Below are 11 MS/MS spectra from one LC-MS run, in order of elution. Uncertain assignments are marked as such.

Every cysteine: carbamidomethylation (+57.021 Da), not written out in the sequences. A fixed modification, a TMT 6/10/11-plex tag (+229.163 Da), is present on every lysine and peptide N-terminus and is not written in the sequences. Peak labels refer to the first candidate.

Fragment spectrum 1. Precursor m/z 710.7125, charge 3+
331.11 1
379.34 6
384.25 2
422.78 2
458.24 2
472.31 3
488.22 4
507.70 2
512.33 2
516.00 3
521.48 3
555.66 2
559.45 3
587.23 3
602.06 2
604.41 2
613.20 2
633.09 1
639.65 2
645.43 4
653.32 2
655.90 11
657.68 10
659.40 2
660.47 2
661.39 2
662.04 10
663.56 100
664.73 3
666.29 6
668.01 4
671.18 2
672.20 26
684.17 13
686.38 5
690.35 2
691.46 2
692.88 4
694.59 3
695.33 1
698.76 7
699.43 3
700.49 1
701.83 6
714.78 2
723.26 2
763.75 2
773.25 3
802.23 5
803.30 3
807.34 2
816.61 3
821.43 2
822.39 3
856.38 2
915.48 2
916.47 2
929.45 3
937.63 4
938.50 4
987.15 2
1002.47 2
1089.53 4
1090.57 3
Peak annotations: y4 (488.22) | y8 (915.48) | y8 2+ (458.24) | y9 (1002.47) | y10 (1089.53) | b3-H3PO4 2+ (379.34) | b4-H3PO4 2+ (422.78) | b6-H3PO4 2+ (516.00) | b8-H2O 2+ (655.90) | b11-H3PO4 2+ (773.25) | b12-H3PO4 2+ (816.61) | b14-H3PO4 2+ (929.45) | a2 (660.47) | y8 isotope (916.47) | y10 isotope (1090.57)
Putative peptide: KTS[Phospho]SVSSISQVSPER [likely]; KTSS[Phospho]VSSISQVSPER [unlikely]; KT[Phospho]SSVSSISQVSPER [unlikely]
Positional isomers that this scan does not fully resolve.
Protein match: Phosphatidylinositol 4-kinase alpha (PI4KA, P42356)
Precursor neutral mass: 2129.116 Da

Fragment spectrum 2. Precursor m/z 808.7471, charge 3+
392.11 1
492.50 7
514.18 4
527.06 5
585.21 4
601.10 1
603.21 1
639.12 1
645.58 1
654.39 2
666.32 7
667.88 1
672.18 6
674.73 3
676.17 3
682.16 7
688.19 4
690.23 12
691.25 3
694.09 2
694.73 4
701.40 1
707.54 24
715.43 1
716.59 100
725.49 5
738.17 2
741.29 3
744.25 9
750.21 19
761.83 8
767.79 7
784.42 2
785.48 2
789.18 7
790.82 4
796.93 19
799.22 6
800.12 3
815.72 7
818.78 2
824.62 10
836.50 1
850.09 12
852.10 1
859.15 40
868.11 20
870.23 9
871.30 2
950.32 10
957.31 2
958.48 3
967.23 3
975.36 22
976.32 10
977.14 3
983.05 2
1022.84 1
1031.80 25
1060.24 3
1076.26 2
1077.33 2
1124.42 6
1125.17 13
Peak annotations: y7 (690.23) | y10 (975.36) | b11 2+ (824.62) | b12 2+ (868.11) | b14 2+ (967.23) | b15 2+ (1031.80) | b16 2+ (1060.24) | b6-H3PO4 2+ (527.06) | b9-H2O 2+ (716.59) | b12-H2O 2+ (859.15) | y7 isotope (691.25) | y10 isotope (976.32)
Putative peptide: KPVTVS[Phospho]PTTPTSPTEGEAS [likely]; KPVT[Phospho]VSPTTPTSPTEGEAS [unlikely]
Positional isomers that this scan does not fully resolve.
Protein match: Cytoplasmic dynein 1 light intermediate chain 1 (DYNC1LI1, Q9Y6G9)
Precursor neutral mass: 2423.219 Da

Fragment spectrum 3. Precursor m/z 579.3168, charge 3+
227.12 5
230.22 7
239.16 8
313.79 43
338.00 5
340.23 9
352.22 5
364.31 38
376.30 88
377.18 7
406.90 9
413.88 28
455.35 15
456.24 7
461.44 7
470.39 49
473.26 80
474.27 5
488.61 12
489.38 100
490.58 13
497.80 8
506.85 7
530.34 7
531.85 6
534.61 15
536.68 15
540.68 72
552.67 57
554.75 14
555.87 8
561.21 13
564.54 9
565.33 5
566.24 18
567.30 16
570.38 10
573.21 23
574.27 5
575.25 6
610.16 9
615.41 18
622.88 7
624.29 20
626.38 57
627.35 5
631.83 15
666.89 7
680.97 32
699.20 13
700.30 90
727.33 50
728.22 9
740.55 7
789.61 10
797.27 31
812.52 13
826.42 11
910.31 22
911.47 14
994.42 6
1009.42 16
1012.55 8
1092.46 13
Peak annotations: y1 (376.30) | y2 (489.38) | y3 (626.38) | y4 (727.33) | y4 2+ (364.31) | y5 (826.42) | y5 2+ (413.88) | y6 2+ (470.39) | y7 2+ (534.61) | y9 2+ (666.89) | b5 (797.27) | b6 (910.31) | b7 (1009.42) | b9 2+ (624.29) | b10 2+ (680.97) | y6-H2O 2+ (461.44) | b3-H3PO4 (473.26) | b4-H3PO4 (570.38) | b6-H3PO4 2+ (406.90) | b8-H3PO4 (1012.55) | b8-H2O (1092.46) | b8-H3PO4 2+ (506.85) | b9-H3PO4 2+ (575.25) | b9-H2O 2+ (615.41) | b10-H3PO4 2+ (631.83) | y3 2+ or y6 3+ (313.79) | y1 isotope (377.18) | b3-H3PO4 isotope (474.27) | y3 isotope (627.35) | y4 isotope (728.22)
Putative peptide: SSS[Phospho]PELVTHLK [likely]; SS[Phospho]SPELVTHLK [unlikely]; S[Phospho]SSPELVTHLK [unlikely]
Positional isomers that this scan does not fully resolve.
Protein match: Rho GTPase-activating protein 1 (ARHGAP1, Q07960)
Precursor neutral mass: 1734.929 Da

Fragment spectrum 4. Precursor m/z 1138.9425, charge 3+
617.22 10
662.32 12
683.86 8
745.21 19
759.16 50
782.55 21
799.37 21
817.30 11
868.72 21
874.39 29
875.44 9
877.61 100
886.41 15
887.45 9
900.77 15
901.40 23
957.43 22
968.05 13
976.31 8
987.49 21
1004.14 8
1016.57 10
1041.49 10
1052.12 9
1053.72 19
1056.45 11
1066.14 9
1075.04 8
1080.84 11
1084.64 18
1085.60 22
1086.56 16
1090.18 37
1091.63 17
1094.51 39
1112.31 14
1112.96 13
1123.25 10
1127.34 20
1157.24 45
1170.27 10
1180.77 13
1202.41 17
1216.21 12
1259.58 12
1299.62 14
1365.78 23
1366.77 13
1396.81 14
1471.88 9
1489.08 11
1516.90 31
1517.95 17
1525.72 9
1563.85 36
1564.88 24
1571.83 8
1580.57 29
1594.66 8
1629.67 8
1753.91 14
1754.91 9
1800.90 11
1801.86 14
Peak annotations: y4 (662.32) | y5 (799.37) | y6 (886.41) | y7 (957.43) | y8 (1056.45) | y11 (1365.78) | y13 (1563.85) | y13 2+ (782.55) | y15 (1801.86) | y15 2+ (901.40) | y18 2+ (1157.24) | b4 (617.22) | b5 (745.21) | b6 (874.39) | b7 (987.49) | b10 (1516.90) | b10 2+ (759.16) | b13-H3PO4 (1753.91) | b13-H3PO4 2+ (877.61) | b15-H2O 2+ (1016.57) | b17-H3PO4 2+ (1075.04) | b19-H3PO4 2+ (1180.77) | b20-H3PO4 2+ (1216.21) | b21-H3PO4 2+ (1259.58) | b21-H2O 2+ (1299.62) | b6 isotope (875.44) | y6 isotope (887.45) | y11 isotope (1366.77) | b10 isotope (1517.95) | y13 isotope (1564.88) | b13-H3PO4 isotope (1754.91)
Putative peptide: STAQQELDGKPAS[Phospho]PTPVIVASHTANK [confident]
Modified residues: phosphorylation on S13
Mass error: -3.2 ppm
Protein match: Coatomer subunit beta' (COPB2, P35606)
Precursor neutral mass: 3413.806 Da
Order not shown by the fragments: S1-Q4, G9-K10, A12-S13, P14-T15, P16-I18, T23-K26

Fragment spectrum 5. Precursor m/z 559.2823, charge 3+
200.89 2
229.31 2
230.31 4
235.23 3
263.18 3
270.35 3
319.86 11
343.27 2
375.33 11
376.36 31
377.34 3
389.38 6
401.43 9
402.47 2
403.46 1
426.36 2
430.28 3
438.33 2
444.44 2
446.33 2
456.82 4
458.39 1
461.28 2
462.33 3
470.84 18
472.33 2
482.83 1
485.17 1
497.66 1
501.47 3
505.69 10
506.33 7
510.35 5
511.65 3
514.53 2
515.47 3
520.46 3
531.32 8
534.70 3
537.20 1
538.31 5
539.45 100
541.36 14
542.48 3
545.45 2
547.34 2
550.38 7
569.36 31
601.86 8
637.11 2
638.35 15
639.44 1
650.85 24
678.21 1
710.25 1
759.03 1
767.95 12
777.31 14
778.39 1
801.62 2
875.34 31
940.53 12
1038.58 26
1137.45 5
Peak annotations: y1 (376.36) | y2 (539.45) | y2 2+ (270.35) | y3 (638.35) | y3 2+ (319.86) | y4 2+ (401.43) | b5 (875.34) | b5 2+ (438.33) | b6 (1038.58) | b7 (1137.45) | b7 2+ (569.36) | b5-H3PO4 (777.31) | b5-H3PO4 2+ (389.38) | b6-H3PO4 (940.53) | b6-H3PO4 2+ (470.84) | b7-H3PO4 2+ (520.46) | b8-H3PO4 2+ (601.86) | y1 isotope (377.34) | y3 isotope (639.44) | b5-H3PO4 isotope (778.39)
Putative peptide: ESYS[Phospho]VYVYK [probable]; ES[Phospho]YSVYVYK [unlikely]
Positional isomers that this scan does not fully resolve.
Modified residues: phosphorylation on S4
Mass error: -3.6 ppm
Precursor neutral mass: 1674.825 Da
Order not shown by the fragments: E1-V5

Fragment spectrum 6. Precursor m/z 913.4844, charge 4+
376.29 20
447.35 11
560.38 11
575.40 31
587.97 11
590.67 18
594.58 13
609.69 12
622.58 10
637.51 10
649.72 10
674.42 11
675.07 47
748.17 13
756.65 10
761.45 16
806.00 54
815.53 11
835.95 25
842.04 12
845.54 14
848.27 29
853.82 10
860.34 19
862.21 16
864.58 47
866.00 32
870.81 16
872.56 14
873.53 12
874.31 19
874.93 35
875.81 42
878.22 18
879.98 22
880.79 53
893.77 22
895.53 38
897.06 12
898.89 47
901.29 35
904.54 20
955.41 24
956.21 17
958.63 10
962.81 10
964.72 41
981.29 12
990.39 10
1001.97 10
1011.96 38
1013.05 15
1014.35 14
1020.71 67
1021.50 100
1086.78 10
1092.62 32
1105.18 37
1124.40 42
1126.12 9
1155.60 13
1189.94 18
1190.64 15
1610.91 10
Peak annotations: y1 (376.29) | y2 (447.35) | y3 (575.40) | y4 (674.42) | y5 (761.45) | y9 2+ (587.97) | y13 (1610.91) | y13 2+ (806.00) | b12 2+ (835.95) | b15 2+ (964.72) | b16 2+ (1021.50) | b18 2+ (1105.18) | b19 2+ (1155.60) | y6-NH3 (845.54) | y10-H3PO4 2+ (622.58) | b20-H3PO4 2+ (1190.64)
Putative peptide: KQEGPATQVDSAVGTLPATS[Phospho]PQSTSVQAK [probable]; KQEGPATQVDSAVGTLPATSPQS[Phospho]TSVQAK [unlikely]
Positional isomers that this scan does not fully resolve.
Modified residues: phosphorylation on S20
Mass error: -2.4 ppm
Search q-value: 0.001
Protein match: Isoform 6 of Treacle protein (TCOF1, Q13428-6)
Precursor neutral mass: 3649.908 Da
Order not shown by the fragments: K1-A12, V13-T15, P17-A18, P21-T24

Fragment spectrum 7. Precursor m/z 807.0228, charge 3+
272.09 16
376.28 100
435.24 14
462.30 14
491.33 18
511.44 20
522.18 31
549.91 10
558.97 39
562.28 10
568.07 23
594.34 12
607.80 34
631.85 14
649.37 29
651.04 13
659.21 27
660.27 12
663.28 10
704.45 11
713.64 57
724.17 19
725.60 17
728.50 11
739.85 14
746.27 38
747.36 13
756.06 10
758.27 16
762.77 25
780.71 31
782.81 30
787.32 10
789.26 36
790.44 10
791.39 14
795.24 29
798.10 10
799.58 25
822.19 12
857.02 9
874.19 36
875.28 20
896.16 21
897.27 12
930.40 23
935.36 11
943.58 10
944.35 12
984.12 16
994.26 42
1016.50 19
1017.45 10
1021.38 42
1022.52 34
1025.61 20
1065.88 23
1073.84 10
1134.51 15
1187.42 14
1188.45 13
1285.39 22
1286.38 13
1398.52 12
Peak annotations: y2 (272.09) | y3 (435.24) | y4 (522.18) | y5 (659.21) | y6 (746.27) | y7 (874.19) | y8 (1021.38) | y9 (1134.51) | y11 2+ (631.85) | y12 2+ (713.64) | y14 2+ (799.58) | y15 2+ (857.02) | y16 2+ (930.40) | b4 (822.19) | b6 (994.26) | b8 2+ (607.80) | b9 (1285.39) | b10 (1398.52) | y12-H2O 2+ (704.45) | b9-H3PO4 (1187.42) | b15-H3PO4 2+ (944.35) | b16-H3PO4 2+ (1025.61) | b9-H3PO4 2+ or y10-H2O 2+ (594.34) | b4-H3PO4 or b11-H3PO4 2+ (724.17) | y5 isotope (660.27) | y6 isotope (747.36) | y7 isotope (875.28) | y8 isotope (1022.52) | b9-H3PO4 isotope (1188.45) | b9 isotope (1286.38)
Putative peptide: YS[Phospho]FDGDYGALFQSHSYPR [confident]
Modified residues: phosphorylation on S2
Mass error: -2.3 ppm
Protein match: Leucine-rich repeat and fibronectin type III domain-containing protein 1 (LRFN1, Q9P244)
Precursor neutral mass: 2418.047 Da
Order not shown by the fragments: Y1-S2, G5-D6, P17-R18

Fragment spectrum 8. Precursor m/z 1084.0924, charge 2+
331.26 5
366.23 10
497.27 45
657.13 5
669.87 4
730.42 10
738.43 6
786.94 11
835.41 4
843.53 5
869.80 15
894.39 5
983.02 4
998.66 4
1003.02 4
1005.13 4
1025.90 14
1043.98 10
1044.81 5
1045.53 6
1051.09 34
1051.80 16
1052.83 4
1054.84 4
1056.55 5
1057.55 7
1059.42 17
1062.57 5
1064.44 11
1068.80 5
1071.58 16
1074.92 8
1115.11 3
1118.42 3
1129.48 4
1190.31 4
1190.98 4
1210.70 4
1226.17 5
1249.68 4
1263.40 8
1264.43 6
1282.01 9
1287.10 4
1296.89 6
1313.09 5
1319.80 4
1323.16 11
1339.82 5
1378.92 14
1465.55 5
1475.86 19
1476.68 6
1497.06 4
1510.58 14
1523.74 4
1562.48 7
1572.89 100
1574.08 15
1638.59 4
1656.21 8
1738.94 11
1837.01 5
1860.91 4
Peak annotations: y5 (730.42) | y8 (1071.58) | y10 (1282.01) | y11 (1378.92) | y12 (1475.86) | y12 2+ (738.43) | y13 (1572.89) | y13 2+ (786.94) | y15 (1837.01) | b1 (331.26) | y15-H3PO4 (1738.94) | b3-H3PO4 (497.27) | b8-H3PO4 (998.66) | b11-H3PO4 (1339.82) | b13-H3PO4 (1523.74) | y12 isotope (1476.68) | y13 isotope (1574.08)
Putative peptide: TPS[Phospho]PPPPIPEDIALGK [confident]
Modified residues: phosphorylation on S3
Mass error: -1.9 ppm
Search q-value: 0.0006
Protein match: Zinc finger CCCH domain-containing protein 13 (ZC3H13, Q5T200)
Precursor neutral mass: 2166.170 Da
Order not shown by the fragments: P2-S3, P7-I8, P9-D11, I12-K16

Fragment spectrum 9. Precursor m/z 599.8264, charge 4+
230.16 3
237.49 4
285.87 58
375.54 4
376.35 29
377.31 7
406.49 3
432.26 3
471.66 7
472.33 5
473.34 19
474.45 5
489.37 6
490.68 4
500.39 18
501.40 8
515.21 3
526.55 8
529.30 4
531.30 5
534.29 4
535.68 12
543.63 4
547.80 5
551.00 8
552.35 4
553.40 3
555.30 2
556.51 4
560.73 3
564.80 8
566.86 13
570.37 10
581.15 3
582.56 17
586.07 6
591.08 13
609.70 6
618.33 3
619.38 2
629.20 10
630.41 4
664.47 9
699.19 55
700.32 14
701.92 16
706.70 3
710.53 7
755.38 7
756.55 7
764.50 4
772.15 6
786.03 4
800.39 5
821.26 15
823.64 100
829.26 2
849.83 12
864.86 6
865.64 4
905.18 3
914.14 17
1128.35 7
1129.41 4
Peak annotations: y1 (376.35) | y2 (473.34) | y3 (570.37) | y3 2+ (285.87) | y5 (756.55) | y8 2+ (535.68) | y12 2+ (710.53) | b2 (432.26) | b11 2+ (664.47) | b13 2+ (764.50) | b14 2+ (821.26) | b16 2+ (914.14) | y3-H2O (552.35) | b14-H3PO4 2+ (772.15) | y14 2+ or b15 2+ (849.83) | y1 isotope (377.31) | y2 isotope (474.45)
Putative peptide: DSGPLPT[Phospho]PPGVSLLGEPPK [likely]; DSGPLPTPPGVS[Phospho]LLGEPPK [unlikely]
Positional isomers that this scan does not fully resolve.
Protein match: Isoform 2 of Ribonucleoprotein PTB-binding 1 (RAVER1, Q8IY67-2)
Precursor neutral mass: 2395.276 Da

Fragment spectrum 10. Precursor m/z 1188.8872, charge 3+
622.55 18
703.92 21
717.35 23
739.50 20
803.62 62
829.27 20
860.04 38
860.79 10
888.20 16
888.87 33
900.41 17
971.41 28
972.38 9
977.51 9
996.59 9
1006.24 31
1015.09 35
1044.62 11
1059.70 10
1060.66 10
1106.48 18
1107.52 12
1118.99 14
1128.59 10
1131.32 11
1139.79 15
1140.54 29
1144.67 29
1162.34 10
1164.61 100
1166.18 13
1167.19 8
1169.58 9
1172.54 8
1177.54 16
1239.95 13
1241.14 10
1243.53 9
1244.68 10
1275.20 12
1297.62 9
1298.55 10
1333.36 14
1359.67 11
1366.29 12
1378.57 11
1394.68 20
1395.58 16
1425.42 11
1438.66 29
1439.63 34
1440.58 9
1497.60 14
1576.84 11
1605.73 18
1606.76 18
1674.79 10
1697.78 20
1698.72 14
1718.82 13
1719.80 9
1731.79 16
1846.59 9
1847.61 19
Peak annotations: y9 (829.27) | y10 (900.41) | y11 (971.41) | y15 (1438.66) | y21 2+ (1044.62) | b5 (717.35) | b7 (977.51) | b8 (1106.48) | b9 (1243.53) | b9 2+ (622.55) | b10 2+ (703.92) | b11 2+ (739.50) | b13 (1718.82) | b13 2+ (860.04) | b14 2+ (888.87) | b21 2+ (1297.62) | b22 2+ (1333.36) | b17-H3PO4 2+ (1015.09) | b23-H2O 2+ (1359.67) | y16 2+ or b12 2+ (803.62) | b12 or y16 (1605.73) | y11 isotope (972.38) | b8 isotope (1107.52) | b13 isotope (1719.80)
Putative peptide: DSLGDFIEHYAQLGPSS[Phospho]PEQLAAGAEEGGGPR [possible]; DSLGDFIEHYAQLGPS[Phospho]SPEQLAAGAEEGGGPR [unlikely]
Positional isomers that this scan does not fully resolve.
Protein match: Transcriptional regulator protein Pur-beta (PURB, Q96QR8)
Precursor neutral mass: 3563.640 Da

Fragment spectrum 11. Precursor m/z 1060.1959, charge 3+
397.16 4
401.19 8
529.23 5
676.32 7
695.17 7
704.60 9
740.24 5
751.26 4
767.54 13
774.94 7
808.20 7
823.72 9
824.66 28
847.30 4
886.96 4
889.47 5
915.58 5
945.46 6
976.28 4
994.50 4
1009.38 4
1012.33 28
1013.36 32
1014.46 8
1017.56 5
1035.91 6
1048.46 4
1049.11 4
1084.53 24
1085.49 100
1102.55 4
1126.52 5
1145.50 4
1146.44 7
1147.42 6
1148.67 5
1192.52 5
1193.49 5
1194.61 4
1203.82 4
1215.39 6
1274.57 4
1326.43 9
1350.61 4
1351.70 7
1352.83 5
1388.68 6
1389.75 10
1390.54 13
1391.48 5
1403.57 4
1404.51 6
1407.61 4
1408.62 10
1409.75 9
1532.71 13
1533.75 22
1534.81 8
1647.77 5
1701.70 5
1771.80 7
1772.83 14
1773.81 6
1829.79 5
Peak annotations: y3 (401.19) | y4 (529.23) | y8 (1012.33) | y11 (1350.61) | y12 (1407.61) | y12 2+ (704.60) | y15 2+ (823.72) | b5 (751.26) | b6 (808.20) | b8 (976.28) | b10 (1146.44) | b12 (1274.57) | b13 (1403.57) | b17 (1771.80) | b21 2+ (1084.53) | y8-H2O (994.50) | y12-NH3 (1390.54) | b10-H3PO4 (1048.46) | b14 or y14-NH3 (1532.71) | b10 isotope (1147.42) | y12-NH3 isotope (1391.48)
Putative peptide: GSS[Phospho]PLGPAGLGAEEPAAGPQLPSWLQPER [likely]; GS[Phospho]SPLGPAGLGAEEPAAGPQLPSWLQPER [unlikely]
Positional isomers that this scan does not fully resolve.
Protein match: Protein Mis18-beta (OIP5, O43482)
Precursor neutral mass: 3177.566 Da

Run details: The sample was obtained from Homo sapiens. Sample conditions: strain: HEK293T; material: cells; extract: phosphopeptide enrichment (Fe-NTA); fraction: 6. Enzyme: trypsin. MS/MS on Orbitrap Fusion Lumos, fragmentation by CID. Fragment tolerance: 0.5 m/z.